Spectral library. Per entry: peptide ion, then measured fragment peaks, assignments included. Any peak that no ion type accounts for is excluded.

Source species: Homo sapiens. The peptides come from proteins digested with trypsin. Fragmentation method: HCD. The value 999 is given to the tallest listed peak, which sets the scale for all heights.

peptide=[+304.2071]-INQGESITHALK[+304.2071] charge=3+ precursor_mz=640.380
110.071(999) "imm(H)" | 181.108(41) "HA-CO internal" | 187.071(33) "GE internal" | 209.103(108) "HA internal" | 211.119(54) "TH-CO internal" | 239.114(112) "TH internal" | 243.109(27) "NQ internal" | 302.171(28) "SIT internal"
305.215(147) "whole tag" | 310.151(68) "THA internal" | 322.190(34) "HAL internal" | 386.755(129) "y4++" | 390.304(69) "a1" | 418.299(228) "b1" | 437.279(39) "y5++" | 451.321(508) "y1"
532.342(164) "b2" | 564.405(514) "y2" | 632.407(29) "a3" | 633.842(54) "b9-H2O++" | 635.442(576) "y3" | 642.847(72) "b9++" | 660.401(157) "b3" | 678.365(71) "b10++"
700.390(27) "b4-NH3" | 717.422(169) "b4" | 751.415(27) "y11++" | 772.500(234) "y4" | 818.470(50) "a5" | 829.438(84) "b5-NH3" | 846.465(283) "b5" | 873.551(168) "y5"
905.505(48) "a6" | 915.485(170) "b6-H2O" | 933.496(377) "b6" | 1018.584(50) "a7" | 1028.571(48) "b7-H2O" | 1046.583(125) "b7" | 1073.666(26) "y7" | 1129.618(133) "b8-H2O"
1147.628(197) "b8"
Probability: 0.99

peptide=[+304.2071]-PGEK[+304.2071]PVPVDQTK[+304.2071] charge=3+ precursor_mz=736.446
305.215(667) "whole tag" | 451.321(661) "y1" | 459.290(98) "b2" | 510.820(456) "b4++" | 552.368(342) "y2" | 559.344(194) "b5++" | 588.332(368) "b3" | 608.881(645) "b6++"
609.384(774) "b6++ isotope" | 663.399(218) "y3-NH3" | 680.427(537) "y3" | 706.943(69) "b8++" | 716.427(77) "GEK[+304.2071]P internal" | 764.456(131) "b9++" | 795.451(493) "y4" | 828.482(74) "b10++"
866.514(148) "y10-NH3++" | 894.519(75) "y5" | 991.573(999) "y6" | 1020.637(178) "b4" | 1187.695(251) "y8" | 1188.696(274) "y8 isotope" | 1216.756(149) "b6" | 1217.755(201) "b6 isotope"
Probability: 0.99

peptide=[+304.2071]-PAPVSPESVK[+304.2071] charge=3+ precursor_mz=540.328
157.097(64) "SP-CO internal" | 159.112(51) "VS-CO internal" | 167.081(14) "SP-H2O internal" | 169.133(42) "PV-CO internal" | 185.092(85) "SP internal" | 187.108(22) "VS internal" | 197.128(32) "PV internal" | 199.071(16) "ES-H2O internal"
199.107(247) "PE-CO internal" | 217.082(16) "ES internal" | 227.102(266) "PE internal" | 266.149(76) "PVS-H2O internal" | 284.160(56) "PVS internal" | 296.124(134) "SPE-H2O internal" | 305.214(119) "whole tag" | 314.134(166) "SPE internal"
374.272(18) "a1" | 401.166(17) "SPES internal" | 423.257(67) "y5-H2O++" | 432.261(97) "y5++" | 445.309(133) "a2" | 451.320(654) "y1" | 473.304(999) "b2" | 550.388(192) "y2"
570.357(44) "b3" | 619.409(27) "y3-H2O" | 637.420(491) "y3" | 641.430(164) "a4" | 669.425(326) "b4" | 728.462(81) "a5" | 738.445(149) "b5-H2O" | 748.452(78) "y4-H2O"
756.456(318) "b5" | 766.462(176) "y4" | 845.505(14) "y5-H2O" | 863.515(125) "y5" | 950.540(22) "y6" | 982.557(11) "b7" | 1051.573(21) "b8-H2O"
Probability: 0.99